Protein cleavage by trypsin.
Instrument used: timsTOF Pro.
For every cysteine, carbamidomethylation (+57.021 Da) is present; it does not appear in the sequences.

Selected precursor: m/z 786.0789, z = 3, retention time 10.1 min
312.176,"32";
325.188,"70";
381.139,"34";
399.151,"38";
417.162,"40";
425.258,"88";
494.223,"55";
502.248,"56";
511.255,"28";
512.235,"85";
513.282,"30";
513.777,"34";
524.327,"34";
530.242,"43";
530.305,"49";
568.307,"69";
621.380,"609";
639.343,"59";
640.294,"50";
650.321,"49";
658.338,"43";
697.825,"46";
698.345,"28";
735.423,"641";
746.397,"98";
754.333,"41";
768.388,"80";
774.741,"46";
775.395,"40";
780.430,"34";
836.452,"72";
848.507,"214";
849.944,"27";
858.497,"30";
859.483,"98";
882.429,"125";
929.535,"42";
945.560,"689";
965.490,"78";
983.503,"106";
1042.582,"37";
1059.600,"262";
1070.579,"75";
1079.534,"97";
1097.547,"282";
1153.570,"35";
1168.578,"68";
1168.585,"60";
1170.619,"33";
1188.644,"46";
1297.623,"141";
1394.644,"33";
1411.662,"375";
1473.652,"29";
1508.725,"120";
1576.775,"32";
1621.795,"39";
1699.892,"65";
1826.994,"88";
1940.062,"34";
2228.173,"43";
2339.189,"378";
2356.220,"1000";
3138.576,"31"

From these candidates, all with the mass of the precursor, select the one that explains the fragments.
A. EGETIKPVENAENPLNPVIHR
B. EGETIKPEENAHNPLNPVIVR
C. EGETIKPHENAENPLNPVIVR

A. Matched b and y ions: 23 for A, 6 for B and 7 for C.

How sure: confident, 99%
Matched peaks: 312.18 -> y2, 425.26 -> y3, 524.33 -> y4, 621.38 -> y5, 735.42 -> y6, 848.51 -> y7, 945.56 -> y8, 1059.60 -> y9, 530.31 -> y9^2, 1188.64 -> y10, 849.94 -> y15^2, 1826.99 -> y16, 1940.06 -> y17, 417.16 -> b4, 530.24 -> b5, 658.34 -> b6, 983.50 -> b9, 1097.55 -> b10, 1168.59 -> b11, 1297.62 -> b12, 1411.66 -> b13, 1508.73 -> b14, 1621.80 -> b15, 1042.58 -> y9-17, 1170.62 -> y10-18, 399.15 -> b4-18, 512.24 -> b5-18, 836.45 -> b8-18, 965.49 -> b9-18, 1079.53 -> b10-18, 1394.64 -> b13-17, 697.83 -> b13-17^2, 502.25 -> a5, 2356.22 -> parent, 325.19 -> int. NPL, 640.29 -> int. PVENAE